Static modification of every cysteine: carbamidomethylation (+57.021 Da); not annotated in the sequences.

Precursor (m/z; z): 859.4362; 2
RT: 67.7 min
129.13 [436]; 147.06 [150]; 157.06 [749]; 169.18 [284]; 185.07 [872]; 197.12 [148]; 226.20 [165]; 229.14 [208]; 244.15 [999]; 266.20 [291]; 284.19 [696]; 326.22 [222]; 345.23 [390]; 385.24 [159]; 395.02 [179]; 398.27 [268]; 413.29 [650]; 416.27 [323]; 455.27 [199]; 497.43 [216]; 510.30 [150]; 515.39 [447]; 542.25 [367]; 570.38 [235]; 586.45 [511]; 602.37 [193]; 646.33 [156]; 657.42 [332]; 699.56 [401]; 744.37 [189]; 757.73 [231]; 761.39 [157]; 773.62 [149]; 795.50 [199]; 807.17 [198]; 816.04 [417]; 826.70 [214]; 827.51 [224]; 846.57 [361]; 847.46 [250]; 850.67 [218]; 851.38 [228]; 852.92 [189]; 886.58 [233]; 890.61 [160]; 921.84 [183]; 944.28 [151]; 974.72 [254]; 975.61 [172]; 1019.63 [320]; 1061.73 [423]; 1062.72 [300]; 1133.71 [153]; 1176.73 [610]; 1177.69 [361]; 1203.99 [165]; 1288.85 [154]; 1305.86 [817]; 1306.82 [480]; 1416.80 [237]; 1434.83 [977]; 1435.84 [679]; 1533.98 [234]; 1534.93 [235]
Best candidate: SPVEEDSQFLAVATPK
Probability correct: 0.99
Molecular formula: C76H120N18O27; Matched intensity: 77%; Bond coverage: 15 of 15; Precursor neutral mass: 1716.858 Da
Ions assigned: y1 (147.06); y2 (244.15); y3 (345.23); y4 (416.27); y5 (515.39); y6 (586.45); y7 (699.56); y8 (846.57); y9 (974.72); y10 (1061.73); y11 (1176.73); y12 (1305.86); y13 (1434.83); y14 (1533.98); y15++ (816.04); b2 (185.07); b3 (284.19); b4 (413.29); b5 (542.25); b6 (657.42); b7 (744.37); b9 (1019.63); y1-H2O (129.13); y2-H2O (226.20); y4-H2O (398.27); y5-H2O (497.43); y13-H2O (1416.80); y15-H2O++ (807.17); b3-H2O (266.20); a2 (157.06); a4 (385.24); precursor-H2O++ (850.67); y8 13C (847.46); y9 13C (975.61); y10 13C (1062.72); y11 13C (1177.69); y12 13C (1306.82); y13 13C (1435.84); y14 13C (1534.93)

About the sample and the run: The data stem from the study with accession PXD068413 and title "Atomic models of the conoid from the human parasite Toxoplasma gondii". The sample was prepared from Toxoplasma gondii. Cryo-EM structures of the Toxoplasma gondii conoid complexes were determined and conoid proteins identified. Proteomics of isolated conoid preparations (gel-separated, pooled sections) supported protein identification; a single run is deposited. Enzyme used for proteolysis: trypsin. The instrument in this experiment was Orbitrap Eclipse. Expect fragment mass errors of up to 0.5 m/z.